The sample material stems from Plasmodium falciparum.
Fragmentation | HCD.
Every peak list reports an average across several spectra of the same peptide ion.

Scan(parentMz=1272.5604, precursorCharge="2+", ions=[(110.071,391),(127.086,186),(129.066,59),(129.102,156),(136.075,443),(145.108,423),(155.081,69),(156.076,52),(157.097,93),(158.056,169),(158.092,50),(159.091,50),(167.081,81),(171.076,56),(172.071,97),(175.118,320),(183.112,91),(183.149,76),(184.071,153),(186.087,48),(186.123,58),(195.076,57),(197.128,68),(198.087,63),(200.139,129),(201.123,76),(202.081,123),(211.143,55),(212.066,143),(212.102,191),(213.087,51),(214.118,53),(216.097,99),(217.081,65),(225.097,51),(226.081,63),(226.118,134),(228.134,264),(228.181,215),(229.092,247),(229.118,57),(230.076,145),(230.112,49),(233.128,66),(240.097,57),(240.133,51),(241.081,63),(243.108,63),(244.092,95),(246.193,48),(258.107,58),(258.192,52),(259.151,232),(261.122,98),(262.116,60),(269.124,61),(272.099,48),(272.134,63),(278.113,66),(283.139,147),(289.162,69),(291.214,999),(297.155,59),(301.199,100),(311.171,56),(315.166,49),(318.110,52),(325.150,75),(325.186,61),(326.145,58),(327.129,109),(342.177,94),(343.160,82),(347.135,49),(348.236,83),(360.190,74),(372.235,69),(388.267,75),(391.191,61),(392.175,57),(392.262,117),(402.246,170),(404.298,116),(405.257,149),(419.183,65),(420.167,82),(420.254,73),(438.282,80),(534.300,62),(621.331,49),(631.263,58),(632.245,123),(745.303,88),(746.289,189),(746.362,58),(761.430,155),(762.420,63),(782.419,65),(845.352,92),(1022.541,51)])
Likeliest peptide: [iTRAQ4plex]-NC[Carbamidomethyl]PDNVFS[Phospho]SNYNFPYVINR (low); else [iTRAQ4plex]-NC[Carbamidomethyl]PDNVFSS[Phospho]NYNFPYVINR (low); else [iTRAQ4plex]-NC[Carbamidomethyl]PDNVFSSNY[Phospho]NFPYVINR (very low)
Localization is not certain.
Protein: Bifunctional glucose-6-phosphate 1-dehydrogenase/6-phosphogluconolactonase (GluPho, Q8IKU0)
What each peak is for the first candidate: 136.075: Imm-Y; 145.108: whole tag; 175.118: y1; 259.151: b1; 402.246: y3; 761.430: y6; 745.303: b5; 289.162: y2; 419.183: b2; 272.134: y2-NH3; 391.191: a2; 631.263: b4; 1022.541: y8; 158.092: y1-NH3